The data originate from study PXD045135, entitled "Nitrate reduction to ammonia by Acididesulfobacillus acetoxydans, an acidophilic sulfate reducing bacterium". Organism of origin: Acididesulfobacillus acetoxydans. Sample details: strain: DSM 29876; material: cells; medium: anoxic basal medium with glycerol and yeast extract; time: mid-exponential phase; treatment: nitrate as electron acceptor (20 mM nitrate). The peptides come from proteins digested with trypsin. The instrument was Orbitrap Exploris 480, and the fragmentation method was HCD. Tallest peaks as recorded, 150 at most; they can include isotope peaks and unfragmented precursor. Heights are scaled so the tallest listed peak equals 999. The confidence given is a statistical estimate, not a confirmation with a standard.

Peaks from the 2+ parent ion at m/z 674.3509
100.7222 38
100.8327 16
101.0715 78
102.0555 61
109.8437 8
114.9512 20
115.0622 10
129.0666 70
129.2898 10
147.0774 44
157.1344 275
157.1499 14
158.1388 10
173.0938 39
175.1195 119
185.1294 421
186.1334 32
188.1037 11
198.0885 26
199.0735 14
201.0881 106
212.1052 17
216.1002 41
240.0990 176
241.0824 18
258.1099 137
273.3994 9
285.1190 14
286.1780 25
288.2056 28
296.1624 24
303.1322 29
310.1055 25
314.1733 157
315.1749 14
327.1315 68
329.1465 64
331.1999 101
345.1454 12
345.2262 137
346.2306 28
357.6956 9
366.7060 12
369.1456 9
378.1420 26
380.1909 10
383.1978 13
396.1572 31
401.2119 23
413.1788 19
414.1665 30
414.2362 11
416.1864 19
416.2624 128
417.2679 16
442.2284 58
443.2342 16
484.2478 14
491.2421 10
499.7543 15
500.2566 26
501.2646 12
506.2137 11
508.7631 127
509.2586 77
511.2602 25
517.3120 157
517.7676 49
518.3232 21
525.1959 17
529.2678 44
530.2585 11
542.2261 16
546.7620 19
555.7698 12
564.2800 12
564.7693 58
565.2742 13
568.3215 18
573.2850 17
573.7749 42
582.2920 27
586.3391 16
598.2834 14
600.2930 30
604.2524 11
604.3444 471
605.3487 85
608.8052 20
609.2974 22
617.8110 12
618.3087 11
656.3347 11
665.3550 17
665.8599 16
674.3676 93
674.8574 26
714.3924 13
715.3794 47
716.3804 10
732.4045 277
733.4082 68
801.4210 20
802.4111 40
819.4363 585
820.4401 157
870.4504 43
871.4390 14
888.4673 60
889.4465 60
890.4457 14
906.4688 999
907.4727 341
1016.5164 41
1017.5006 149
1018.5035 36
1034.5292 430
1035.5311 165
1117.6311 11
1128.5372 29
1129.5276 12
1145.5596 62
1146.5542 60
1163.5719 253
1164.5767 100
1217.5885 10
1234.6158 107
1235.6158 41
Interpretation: LAEQSSQSTAGIR
Posterior probability: 99%
Precursor mass error: +6.1 ppm | Share of listed intensity explained: 87% | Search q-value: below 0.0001 | Protein's organism: Acididesulfobacillus acetoxydans | Residues whose order the peaks leave open: none
What each peak is:
175.12	y1
288.21	y2
345.23	y3
416.26	y4
517.31	y5
604.34	y6
732.40	y7
366.71	y7 2+
819.44	y8
906.47	y9
1034.53	y10
517.77	y10 2+
1163.57	y11
582.29	y11 2+
1234.62	y12
617.81	y12 2+
185.13	b2
314.17	b3
442.23	b4
529.27	b5
586.34	y6-H2O
714.39	y7-H2O
715.38	y7-NH3
801.42	y8-H2O
802.41	y8-NH3
401.21	y8-H2O 2+
889.45	y9-NH3
1016.52	y10-H2O
1017.50	y10-NH3
508.76	y10-H2O 2+
509.26	y10-NH3 2+
1145.56	y11-H2O
573.29	y11-H2O 2+
573.77	y11-NH3 2+
1217.59	y12-NH3
608.81	y12-H2O 2+
609.30	y12-NH3 2+
296.16	b3-H2O
598.28	b6-H2O
157.13	a2
286.18	a3
414.24	a4
129.07	internal-AG
173.09	internal-TA
188.10	internal-QS-CO
198.09	internal-QS-H2O
201.09	internal-AE
216.10	internal-QS
240.10	internal-EQ-H2O
258.11	internal-EQ
285.12	internal-QSS-H2O
303.13	internal-QSS
327.13	internal-EQS-H2O
329.15	internal-AEQ
345.15	internal-EQS
101.07	imm(Q)
102.06	imm(E)
158.14	a2 iso1
186.13	b2 iso1
315.17	b3 iso1
346.23	y3 iso1
417.27	y4 iso1
443.23	b4 iso1
605.35	y6 iso1
618.31	y12 2+ iso1
716.38	y7-NH3 iso1
733.41	y7 iso1
820.44	y8 iso1
890.45	y9-NH3 iso1
907.47	y9 iso1
1018.50	y10-NH3 iso1
1035.53	y10 iso1
1146.55	y11-H2O iso1
1164.58	y11 iso1
1235.62	y12 iso1